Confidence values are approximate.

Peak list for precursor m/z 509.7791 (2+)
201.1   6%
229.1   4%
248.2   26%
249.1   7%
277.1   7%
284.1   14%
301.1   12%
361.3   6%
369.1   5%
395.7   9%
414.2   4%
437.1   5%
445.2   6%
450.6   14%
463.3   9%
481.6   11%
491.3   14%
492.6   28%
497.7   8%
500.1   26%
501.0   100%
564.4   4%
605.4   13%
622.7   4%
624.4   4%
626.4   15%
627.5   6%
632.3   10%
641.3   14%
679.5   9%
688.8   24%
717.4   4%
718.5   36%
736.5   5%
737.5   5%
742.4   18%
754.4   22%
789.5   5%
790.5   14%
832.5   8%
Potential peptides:
1. WNLDELPK[Label:2H(4)]	confident
Modifications: a SILAC label on K8 | Chemical formula: C47H67[2H]4N11O14 | Precursor mass error: +0.3 ppm | Intensity explained: 47% | Backbone bonds with an ion: 5 of 7 | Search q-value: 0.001 | Species: Homo sapiens | Stretches of unproven order: D4-E5, P7-K8
Ions assigned:
201.1   6% ?
229.1   4% ?
248.2   26% y2
249.1   7% ?
277.1   7% ?
284.1   14% b2-NH3
301.1   12% b2
361.3   6% y3
369.1   5% ?
395.7   9% ?
414.2   4% b3
437.1   5% ?
445.2   6% ?
450.6   14% ?
463.3   9% ?
481.6   11% ?
491.3   14% ?
492.6   28% ?
497.7   8% ?
500.1   26% ?
501.0   100% p-H2O^2
564.4   4% ?
605.4   13% y5
622.7   4% ?
624.4   4% ?
626.4   15% ?
627.5   6% ?
632.3   10% ?
641.3   14% b5-NH3
679.5   9% ?
688.8   24% ?
717.4   4% ?
718.5   36% y6
736.5   5% ?
737.5   5% ?
742.4   18% ?
754.4   22% b6-NH3
789.5   5% ?
790.5   14% ?
832.5   8% y7

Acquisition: Organism: Homo sapiens. Recorded for this sample: strain: Flp-In T-REx 293; material: cells; time: 3 h induction. The digestion used trypsin. Spectra were acquired on LTQ Orbitrap Elite. Expect fragment mass errors of up to 0.5 m/z.